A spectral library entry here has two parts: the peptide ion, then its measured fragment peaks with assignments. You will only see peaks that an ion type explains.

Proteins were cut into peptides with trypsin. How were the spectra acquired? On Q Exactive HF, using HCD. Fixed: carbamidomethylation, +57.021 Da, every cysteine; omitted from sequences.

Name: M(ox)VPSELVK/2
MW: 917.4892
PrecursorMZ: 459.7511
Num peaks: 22
102.055 2 Imm-E
129.102 16 y1-H2O
130.086 7 y1-NH3
147.113 14 y1
219.116 100 a2
246.181 2 y2
247.111 8 b2
296.124 6 internal PSE-H2O
314.134 20 internal PSE
336.700 9 y6^2+
359.265 5 y3
427.218 28 internal PSEL
427.753 8 precursor-CH4SO^2+
450.748 3 precursor-H2O^2+
488.307 2 y4
496.239 2 b5-CH4SO
526.286 9 internal PSELV
575.338 5 y5
609.324 3 b6-CH4SO
654.380 2 y6-H2O
672.393 55 y6
771.459 3 y7
Chance of being right: 99%